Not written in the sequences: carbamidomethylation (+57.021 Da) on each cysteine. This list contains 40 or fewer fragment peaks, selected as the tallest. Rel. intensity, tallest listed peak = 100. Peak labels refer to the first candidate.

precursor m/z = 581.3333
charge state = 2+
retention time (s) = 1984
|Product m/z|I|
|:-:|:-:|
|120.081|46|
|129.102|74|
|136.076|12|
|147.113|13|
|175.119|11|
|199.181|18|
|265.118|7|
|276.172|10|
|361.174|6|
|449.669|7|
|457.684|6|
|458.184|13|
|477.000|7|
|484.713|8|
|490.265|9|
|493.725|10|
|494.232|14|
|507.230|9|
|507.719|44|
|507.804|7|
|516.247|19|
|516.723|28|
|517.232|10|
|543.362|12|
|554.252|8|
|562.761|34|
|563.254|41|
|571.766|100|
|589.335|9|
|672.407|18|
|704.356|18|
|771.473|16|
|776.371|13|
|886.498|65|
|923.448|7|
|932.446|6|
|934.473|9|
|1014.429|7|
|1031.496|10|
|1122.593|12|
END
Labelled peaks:
y8 886.498
immonium F 120.081
y6 672.407
y7 771.473
y5 543.362
y1 175.119
b2 276.172
b4 490.265
y9^2 507.804
Putative peptide: FKDVEALIAR
How sure: high
Next best: nothing close
Modifications: none
Molecular formula: C53H88N14O15
Precursor mass error: -2.8 ppm
Matched intensity: 25%
Backbone bonds with an ion: 6 of 9
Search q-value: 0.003
Observed mass: 1160.652 Da
Residues the ladder does not order: A6-A9

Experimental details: The protease used was trypsin. Data were collected with HCD fragmentation on LTQ Orbitrap Elite.